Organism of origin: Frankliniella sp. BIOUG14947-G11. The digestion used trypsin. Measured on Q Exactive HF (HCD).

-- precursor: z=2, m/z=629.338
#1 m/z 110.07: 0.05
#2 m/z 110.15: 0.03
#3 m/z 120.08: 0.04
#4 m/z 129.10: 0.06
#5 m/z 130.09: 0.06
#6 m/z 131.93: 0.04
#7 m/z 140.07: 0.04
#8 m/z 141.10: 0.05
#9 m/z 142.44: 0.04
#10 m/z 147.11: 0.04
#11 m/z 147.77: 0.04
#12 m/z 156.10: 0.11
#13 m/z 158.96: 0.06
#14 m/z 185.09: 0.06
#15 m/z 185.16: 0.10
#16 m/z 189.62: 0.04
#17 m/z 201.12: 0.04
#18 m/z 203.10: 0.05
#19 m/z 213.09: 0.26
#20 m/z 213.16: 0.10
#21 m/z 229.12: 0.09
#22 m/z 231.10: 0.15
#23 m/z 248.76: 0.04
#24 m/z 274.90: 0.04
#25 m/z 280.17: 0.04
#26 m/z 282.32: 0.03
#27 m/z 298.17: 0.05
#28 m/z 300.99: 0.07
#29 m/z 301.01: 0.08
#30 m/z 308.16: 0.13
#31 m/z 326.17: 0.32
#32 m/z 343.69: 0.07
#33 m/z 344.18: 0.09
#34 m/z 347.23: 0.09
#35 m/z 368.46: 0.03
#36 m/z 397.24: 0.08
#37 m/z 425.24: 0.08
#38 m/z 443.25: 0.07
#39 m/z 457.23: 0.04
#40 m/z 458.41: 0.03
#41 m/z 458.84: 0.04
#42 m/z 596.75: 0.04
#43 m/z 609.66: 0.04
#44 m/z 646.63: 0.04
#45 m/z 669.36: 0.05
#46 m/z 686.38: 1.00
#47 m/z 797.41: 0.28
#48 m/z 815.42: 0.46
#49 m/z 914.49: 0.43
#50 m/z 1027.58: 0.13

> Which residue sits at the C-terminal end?
Lysine [K].

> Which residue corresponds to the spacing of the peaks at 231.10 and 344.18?
Between the peaks lies a gap of 113.08, matching leucine or isoleucine (L/I), for which the residue mass is 113.08.

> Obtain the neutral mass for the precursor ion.
1256.661 Da, obtained as 2 × (m/z − 1.00728).

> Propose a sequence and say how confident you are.
1) ETIVEPNQK[Lactyl]K (confidence 90%)

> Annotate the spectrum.
129.10 = y1-H2O, 130.09 = y1-NH3, 147.11 = y1, 185.16 = IV-CO internal, 201.12 = VE-CO internal, 203.10 = a2, 213.09 = b2-H2O, 213.16 = IV internal, 229.12 = VE internal, 231.10 = b2, 326.17 = b3-H2O, 343.69 = y5²⁺, 344.18 = b3, 347.23 = y2, 425.24 = b4-H2O, 443.25 = b4, 686.38 = y5, 797.41 = y6-H2O, 815.42 = y6, 914.49 = y7, 1027.58 = y8

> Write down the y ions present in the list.
y1, y2, y5, y6, y7 and y8.

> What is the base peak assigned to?
Peak m/z 686.38 -> y5: the last 5 residues (PNQKK), charge 1+.

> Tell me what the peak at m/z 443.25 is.
The m/z 443.25 peak is b4, meaning the first 4 residues (ETIV), charge 1+.